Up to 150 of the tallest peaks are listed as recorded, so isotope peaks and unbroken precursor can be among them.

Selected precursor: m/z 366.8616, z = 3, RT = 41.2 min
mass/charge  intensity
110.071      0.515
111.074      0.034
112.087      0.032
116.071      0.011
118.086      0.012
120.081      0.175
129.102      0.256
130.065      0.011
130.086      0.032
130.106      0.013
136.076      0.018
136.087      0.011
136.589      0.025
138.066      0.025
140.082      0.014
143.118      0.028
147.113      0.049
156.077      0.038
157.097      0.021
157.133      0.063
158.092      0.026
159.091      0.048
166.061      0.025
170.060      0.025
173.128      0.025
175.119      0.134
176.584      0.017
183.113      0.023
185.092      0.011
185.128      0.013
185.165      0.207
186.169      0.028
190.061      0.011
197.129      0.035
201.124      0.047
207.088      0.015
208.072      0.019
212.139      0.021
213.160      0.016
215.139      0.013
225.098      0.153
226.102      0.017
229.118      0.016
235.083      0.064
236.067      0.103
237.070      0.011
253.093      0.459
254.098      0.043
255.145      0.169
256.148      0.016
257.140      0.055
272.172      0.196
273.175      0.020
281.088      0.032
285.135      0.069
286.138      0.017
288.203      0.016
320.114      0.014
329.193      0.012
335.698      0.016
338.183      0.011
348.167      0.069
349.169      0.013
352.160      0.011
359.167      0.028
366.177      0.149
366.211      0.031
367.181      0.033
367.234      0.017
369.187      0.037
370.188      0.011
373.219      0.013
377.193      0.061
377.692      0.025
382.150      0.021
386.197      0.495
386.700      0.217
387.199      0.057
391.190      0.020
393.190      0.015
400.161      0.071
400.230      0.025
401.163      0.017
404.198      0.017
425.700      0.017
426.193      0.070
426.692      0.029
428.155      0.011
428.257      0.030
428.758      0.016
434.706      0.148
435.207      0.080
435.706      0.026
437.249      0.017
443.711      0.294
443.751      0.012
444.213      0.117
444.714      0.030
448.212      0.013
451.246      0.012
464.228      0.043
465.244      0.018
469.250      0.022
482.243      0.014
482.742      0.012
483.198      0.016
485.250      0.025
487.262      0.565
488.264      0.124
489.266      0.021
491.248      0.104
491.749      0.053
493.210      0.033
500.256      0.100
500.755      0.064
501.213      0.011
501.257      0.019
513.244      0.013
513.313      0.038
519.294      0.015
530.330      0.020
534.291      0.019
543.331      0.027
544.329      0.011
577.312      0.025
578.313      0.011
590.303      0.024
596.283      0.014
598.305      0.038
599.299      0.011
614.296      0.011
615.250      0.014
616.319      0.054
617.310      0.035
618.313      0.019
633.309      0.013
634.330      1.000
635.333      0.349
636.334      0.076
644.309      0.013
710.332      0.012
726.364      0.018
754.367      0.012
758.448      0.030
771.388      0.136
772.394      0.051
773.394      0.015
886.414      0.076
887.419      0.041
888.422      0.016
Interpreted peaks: y1 at 175.119 | y2 at 272.172 | y2++ at 136.589 | y4 at 487.262 | y5 at 634.330 | y6 at 771.388 | y6++ at 386.197 | y7 at 886.414 | y7++ at 443.711 | y8++ at 500.256 | b2 at 213.160 | b4 at 465.244 | y1-NH3 at 158.092 | y2-NH3 at 255.145 | y3-NH3 at 369.187 | y4-H2O at 469.250 | y5-H2O at 616.319 | y6-NH3 at 754.367 | y6-H2O++ at 377.193 | y7-H2O++ at 434.706 | y8-H2O++ at 491.248 | a2 at 185.165 | a4 at 437.249 | int(ID-CO) at 201.124 | int(DH-CO) at 225.098 | int(ID) at 229.118 | int(DH) at 253.093 | int(HF-CO) at 257.140 | int(HF) at 285.135 | int(IDH) at 366.177 | int(DHF) at 400.161 | int(IDHF) at 513.244 | H immonium at 110.071 | R-NH3 immonium at 112.087 | F immonium at 120.081 | H immonium 13C at 111.074 | a2 13C at 186.169 | int(DH-CO) 13C at 226.102 | int(DH) 13C at 254.098 | y2-NH3 13C at 256.148 | y2 13C at 273.175 | int(HF) 13C at 286.138 | int(IDH) 13C at 367.181 | y3-NH3 13C at 370.188 | y6-H2O++ 13C at 377.692 | y6++ 13C at 386.700 | y6++ 13C2 at 387.199 | int(DHF) 13C at 401.163 | y7-H2O++ 13C at 435.207 | y7-H2O++ 13C2 at 435.706 | y7++ 13C at 444.213 | y7++ 13C2 at 444.714 | y4 13C at 488.264 | y4 13C2 at 489.266 | y8-H2O++ 13C at 491.749 | y8++ 13C at 500.755 | y8++ 13C2 at 501.257 | y5 13C at 635.333 | y5 13C2 at 636.334 | y6 13C at 772.394 | y6 13C2 at 773.394 | y7 13C at 887.419 | y7 13C2 at 888.422
Best candidate: VIDHFTNPR
Certainty: 0.99
Modifications: none | Monoisotopic mass: 1097.5618 Da | Intensity explained: 76% | Backbone bonds with an ion: 7 of 8 | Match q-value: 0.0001 | Observed mass: 1097.563 Da | Stretches of unproven order: T6-N7

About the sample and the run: Sample from Dehalobacter restrictus. The proteins underwent trypsin digestion. Instrument and fragmentation method: Orbitrap Exploris 480, HCD.